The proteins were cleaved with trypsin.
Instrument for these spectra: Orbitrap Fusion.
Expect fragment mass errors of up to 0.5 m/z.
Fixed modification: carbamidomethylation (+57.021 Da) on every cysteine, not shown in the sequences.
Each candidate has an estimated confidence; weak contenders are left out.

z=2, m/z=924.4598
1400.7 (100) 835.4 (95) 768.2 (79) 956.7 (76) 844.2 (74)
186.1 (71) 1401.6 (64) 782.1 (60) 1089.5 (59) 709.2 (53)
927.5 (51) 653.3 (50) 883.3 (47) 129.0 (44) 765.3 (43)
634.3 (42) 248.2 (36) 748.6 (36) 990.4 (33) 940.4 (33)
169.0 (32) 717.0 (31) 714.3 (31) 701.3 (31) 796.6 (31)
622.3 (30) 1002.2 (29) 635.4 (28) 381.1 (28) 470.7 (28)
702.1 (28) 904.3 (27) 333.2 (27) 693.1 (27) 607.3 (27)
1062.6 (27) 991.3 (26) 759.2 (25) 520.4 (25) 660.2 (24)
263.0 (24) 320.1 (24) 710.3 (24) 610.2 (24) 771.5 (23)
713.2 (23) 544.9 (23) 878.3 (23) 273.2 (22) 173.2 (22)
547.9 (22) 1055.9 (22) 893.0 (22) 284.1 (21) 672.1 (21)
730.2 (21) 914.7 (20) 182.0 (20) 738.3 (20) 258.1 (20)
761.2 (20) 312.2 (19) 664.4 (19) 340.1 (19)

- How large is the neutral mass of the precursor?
  1846.905 Da, obtained as 2 × (m/z − 1.00728).

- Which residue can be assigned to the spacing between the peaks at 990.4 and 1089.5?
  Spacing 99.1 -> valine (V), residue mass 99.1.

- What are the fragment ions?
  y2 +TK: 248.2
y5 +SNA: 520.4
y9: 990.4
y10 +V: 1089.5
y13 +PVD: 1400.7
b2 +DM(ox): 263.0
b3 +G: 320.1
b7: 759.2
b11 2+: 607.3
y1-H2O: 129.0
b14 2+ or y14 2+: 765.3
y9 13C: 991.3
y13 13C: 1401.6

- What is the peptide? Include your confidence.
  DM(ox)GKPVDVLEIDSNATK
Confidence: almost certain